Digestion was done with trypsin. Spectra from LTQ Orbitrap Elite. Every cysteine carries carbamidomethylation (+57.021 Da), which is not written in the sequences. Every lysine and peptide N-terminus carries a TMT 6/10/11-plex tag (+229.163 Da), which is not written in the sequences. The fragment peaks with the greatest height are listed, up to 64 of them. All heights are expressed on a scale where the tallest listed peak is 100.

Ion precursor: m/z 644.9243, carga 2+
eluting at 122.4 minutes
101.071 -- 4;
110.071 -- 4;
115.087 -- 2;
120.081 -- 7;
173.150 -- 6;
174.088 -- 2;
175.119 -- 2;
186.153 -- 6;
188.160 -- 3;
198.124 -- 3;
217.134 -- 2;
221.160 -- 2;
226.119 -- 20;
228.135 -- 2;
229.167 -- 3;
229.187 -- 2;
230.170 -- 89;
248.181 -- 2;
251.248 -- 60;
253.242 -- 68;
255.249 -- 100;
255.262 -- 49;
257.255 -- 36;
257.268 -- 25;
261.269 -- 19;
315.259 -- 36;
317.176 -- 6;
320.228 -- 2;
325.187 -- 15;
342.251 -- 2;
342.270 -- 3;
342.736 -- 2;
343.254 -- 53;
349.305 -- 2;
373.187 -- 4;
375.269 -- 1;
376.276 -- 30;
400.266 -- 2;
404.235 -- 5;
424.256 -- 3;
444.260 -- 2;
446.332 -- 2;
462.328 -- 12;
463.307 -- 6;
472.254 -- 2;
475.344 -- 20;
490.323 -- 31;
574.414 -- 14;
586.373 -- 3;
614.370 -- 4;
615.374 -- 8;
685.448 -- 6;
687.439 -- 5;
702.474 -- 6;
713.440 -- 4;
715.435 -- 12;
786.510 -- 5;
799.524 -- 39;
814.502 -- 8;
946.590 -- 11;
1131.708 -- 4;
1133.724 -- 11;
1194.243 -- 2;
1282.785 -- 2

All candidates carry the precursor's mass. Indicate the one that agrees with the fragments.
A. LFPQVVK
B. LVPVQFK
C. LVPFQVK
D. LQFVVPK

A: LFPQVVK.

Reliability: 99%
Peak identities: 101.071 is imm Q, 120.081 is imm F, 230.170 is intact tag, 315.259 is a1, 325.187 is PQV internal, 343.254 is b1, 373.187 is FPQ internal, 376.276 is y1, 400.266 is y5^2+, 424.256 is PQVV internal, 462.328 is a2, 472.254 is FPQV internal, 475.344 is y2, 490.323 is b2, 574.414 is y3, 685.448 is y4-NH3, 687.439 is a4, 702.474 is y4, 715.435 is b4, 786.510 is a5, 799.524 is y5, 814.502 is b5, 946.590 is y6